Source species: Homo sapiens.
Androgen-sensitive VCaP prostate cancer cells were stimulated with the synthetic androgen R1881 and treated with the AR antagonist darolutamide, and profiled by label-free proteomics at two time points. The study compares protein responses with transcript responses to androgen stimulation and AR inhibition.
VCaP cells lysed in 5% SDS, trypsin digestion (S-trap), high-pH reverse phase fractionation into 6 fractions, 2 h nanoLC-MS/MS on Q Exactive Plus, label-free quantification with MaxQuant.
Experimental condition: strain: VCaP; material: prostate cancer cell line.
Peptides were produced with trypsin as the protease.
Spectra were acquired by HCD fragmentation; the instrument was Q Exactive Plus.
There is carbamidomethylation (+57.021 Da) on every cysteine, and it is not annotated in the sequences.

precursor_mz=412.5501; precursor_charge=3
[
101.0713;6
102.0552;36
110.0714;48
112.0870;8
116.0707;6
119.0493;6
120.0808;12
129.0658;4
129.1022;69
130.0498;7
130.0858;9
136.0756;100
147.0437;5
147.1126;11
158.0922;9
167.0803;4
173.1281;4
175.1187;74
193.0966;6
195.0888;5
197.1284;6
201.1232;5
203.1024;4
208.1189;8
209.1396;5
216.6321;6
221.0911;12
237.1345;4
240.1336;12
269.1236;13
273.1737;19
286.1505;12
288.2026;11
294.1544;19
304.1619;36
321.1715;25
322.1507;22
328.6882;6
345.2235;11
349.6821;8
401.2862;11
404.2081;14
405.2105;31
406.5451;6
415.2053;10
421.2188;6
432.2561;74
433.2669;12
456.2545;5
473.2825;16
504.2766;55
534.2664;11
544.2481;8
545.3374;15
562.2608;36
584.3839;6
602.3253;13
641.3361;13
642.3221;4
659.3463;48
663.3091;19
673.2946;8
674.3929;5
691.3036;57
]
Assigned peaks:
  432.2561 y3+
  175.1187 y1+
  691.3036 b5+
  102.0552 a1+
  304.1619 y2+
  562.2608 b4+
  273.1737 y4++
  663.3091 a5+
  545.3374 y4+
  269.1236 b2-NH3+
  286.1505 b2+
  120.0808 imm F
  534.2664 a4+
  415.2053 b3-H2O+
  158.0922 y1-NH3+
  544.2481 b4-H2O+
  208.1189 y3-NH3++
  673.2946 b5-H2O+
  112.0870 imm R-NH3
  406.5451 p-H2O+++
  328.6882 y5-H2O++
  216.6321 y3++
Best hit: ERFEEIKER 99%
Calculated mass: 1234.6306 Da
Precursor mass error: -1.7 ppm
Precursor neutral mass: 1234.628 Da
Order not shown by the fragments: E1-R2, F3-E4